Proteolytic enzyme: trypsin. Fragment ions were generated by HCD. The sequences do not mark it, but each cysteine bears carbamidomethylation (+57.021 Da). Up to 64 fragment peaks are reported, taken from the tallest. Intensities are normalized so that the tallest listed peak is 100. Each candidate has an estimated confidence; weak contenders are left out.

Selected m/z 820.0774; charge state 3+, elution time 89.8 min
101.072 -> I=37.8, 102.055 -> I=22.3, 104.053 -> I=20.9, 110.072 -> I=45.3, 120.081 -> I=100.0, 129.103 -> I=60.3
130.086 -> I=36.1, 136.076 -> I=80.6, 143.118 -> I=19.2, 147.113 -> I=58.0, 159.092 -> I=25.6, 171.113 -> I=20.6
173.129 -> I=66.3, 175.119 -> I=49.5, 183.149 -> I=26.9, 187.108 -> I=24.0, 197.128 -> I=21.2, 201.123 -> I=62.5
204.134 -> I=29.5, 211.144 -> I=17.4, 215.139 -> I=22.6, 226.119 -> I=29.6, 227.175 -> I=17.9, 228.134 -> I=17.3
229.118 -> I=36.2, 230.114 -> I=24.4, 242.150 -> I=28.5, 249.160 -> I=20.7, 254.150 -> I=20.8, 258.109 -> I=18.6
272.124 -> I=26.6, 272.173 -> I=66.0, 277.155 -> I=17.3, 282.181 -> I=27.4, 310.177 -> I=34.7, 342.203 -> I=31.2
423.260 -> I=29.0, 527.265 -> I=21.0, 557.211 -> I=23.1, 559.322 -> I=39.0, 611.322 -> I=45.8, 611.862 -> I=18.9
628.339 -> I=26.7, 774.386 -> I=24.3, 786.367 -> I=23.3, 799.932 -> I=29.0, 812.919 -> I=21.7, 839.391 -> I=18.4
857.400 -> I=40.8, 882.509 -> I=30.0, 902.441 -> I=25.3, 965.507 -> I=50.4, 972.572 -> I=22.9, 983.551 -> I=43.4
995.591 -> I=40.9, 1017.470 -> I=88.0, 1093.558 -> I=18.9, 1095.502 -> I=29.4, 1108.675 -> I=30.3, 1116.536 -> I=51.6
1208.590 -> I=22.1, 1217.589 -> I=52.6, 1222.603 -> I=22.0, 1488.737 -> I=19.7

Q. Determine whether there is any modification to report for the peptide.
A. Modifications to report: none.

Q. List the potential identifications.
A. VSLGGDGAEAITGLTVDQYGMLYK (0.99)

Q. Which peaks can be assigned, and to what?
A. Q immonium (101.072) | E immonium (102.055) | M immonium (104.053) | y1-H2O (129.103) | y1-NH3 (130.086) | Y immonium (136.076) | y1 (147.113) | b2 (187.108) | int LGG (228.134) | int GAE (258.109) | int AEA (272.124) | b3-H2O (282.181) | y2 (310.177) | y3 (423.260) | y5 (611.322) | y6 (774.386) | b9 (786.367) | b10-H2O (839.391) | b10 (857.400) | y7 (902.441) | y8 (1017.470) | y9 (1116.536) | y10 (1217.589) | y13 (1488.737)

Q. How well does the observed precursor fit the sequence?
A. Since the calculated m/z is 820.0772, the error works out to +0.3 ppm.